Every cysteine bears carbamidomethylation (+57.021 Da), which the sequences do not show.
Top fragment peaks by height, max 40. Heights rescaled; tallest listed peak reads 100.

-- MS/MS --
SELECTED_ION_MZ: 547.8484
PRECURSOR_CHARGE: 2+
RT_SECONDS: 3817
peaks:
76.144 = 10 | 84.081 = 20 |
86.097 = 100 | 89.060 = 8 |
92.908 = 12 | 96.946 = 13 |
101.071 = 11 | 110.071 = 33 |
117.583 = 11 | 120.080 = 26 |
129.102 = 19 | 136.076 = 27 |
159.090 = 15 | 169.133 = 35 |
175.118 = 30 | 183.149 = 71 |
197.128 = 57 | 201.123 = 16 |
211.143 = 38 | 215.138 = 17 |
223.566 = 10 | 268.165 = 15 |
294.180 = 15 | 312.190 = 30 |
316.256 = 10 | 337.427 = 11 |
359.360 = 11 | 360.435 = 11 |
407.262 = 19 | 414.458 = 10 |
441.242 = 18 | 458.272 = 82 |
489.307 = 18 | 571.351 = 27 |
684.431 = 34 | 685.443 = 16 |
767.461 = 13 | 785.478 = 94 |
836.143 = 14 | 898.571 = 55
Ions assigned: 86.097 is Imm-L/I; 169.133 is a(2); 175.118 is y(1); 183.149 is internal-PL-CO; 197.128 is b(2); 211.143 is internal-PL; 215.138 is internal-LT; 294.180 is internal-PLT-H2O; 312.190 is internal-PLT; 441.242 is y(4)-NH3; 458.272 is y(4); 489.307 is y(9)-H2O 2+; 571.351 is y(5); 684.431 is y(6); 785.478 is y(7); 898.571 is y(8)
Leading candidate: VPLTLIPSVR
Confidence in the match: 0.99
Mods: none | Chemical formula: C51H91N13O13 | Monoisotopic mass: 1093.6859 Da | Error: -3.4 ppm | Share of listed intensity explained: 67% | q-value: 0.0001 | Protein: IPT/TIG domain-containing protein (NITMOv2_2480, A0A0K2GD69) | Protein's organism: Nitrospira moscoviensis | Neutral mass: 1093.682 Da | Order taken from the database: V1-P2, P7-V9

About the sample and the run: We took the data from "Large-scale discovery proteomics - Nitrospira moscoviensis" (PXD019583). The sample was obtained from Nitrospira moscoviensis. The sample: run type: fraction series; strain: M-1; genome: NZ_CP011801.1; material: cells; medium: NOB mineral salts medium with nitrite; setting: membrane bioreactor, steady state; extract: soluble protein fraction, high pH reversed-phase fractionated; fraction: high pH fraction 7. Digested with trypsin. The instrument used was Q Exactive.